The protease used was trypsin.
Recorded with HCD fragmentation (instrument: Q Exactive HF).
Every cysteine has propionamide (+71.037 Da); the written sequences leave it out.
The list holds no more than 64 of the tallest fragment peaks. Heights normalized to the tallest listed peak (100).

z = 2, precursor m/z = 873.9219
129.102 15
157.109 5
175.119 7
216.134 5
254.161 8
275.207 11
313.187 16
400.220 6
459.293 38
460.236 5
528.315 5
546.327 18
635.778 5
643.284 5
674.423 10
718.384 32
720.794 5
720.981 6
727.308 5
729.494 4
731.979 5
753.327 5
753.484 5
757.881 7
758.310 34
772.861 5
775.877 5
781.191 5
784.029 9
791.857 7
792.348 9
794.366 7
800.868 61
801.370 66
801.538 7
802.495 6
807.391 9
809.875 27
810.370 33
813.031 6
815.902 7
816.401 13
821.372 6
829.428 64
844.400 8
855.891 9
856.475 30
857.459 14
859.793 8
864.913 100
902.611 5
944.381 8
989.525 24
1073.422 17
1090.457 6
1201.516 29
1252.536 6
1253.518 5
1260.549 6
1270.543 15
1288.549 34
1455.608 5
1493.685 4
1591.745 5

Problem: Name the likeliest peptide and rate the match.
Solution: RPMEEDGEEKSPSKK
P(correct): 99%
Other candidates: none

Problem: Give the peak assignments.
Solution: precursor-H2O++ at 864.913; b(14)++ 13C at 801.370; b(14)++ at 800.868; y(4) at 459.293; b(6) at 758.310; b(11) at 1288.549; b(10) at 1201.516; y(9) at 989.525; y(5) at 546.327; b(9) at 1073.422; internal KSP at 313.187; b(11)-H2O at 1270.543; y(1)-H2O at 129.102; y(2) at 275.207; y(6) at 674.423; b(14)-NH3++ at 792.348; b(8) at 944.381; b(2) at 254.161; b(14)-H2O++ at 791.857; a(11) at 1260.549; internal KSPS at 400.220; b(11)-H2O++ at 635.778; internal KS at 216.134; b(13)-NH3 at 1455.608; b(5) at 643.284; y(5)-H2O at 528.315; y(13) at 1493.685

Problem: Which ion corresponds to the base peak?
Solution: Identity of m/z 864.913: precursor-H2O++ - the whole peptide after loss of water.

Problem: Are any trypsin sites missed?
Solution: 2 skipped, after K10 and K14.

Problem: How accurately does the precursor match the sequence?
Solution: Error in ppm: +2.2 (calculated m/z 873.9200).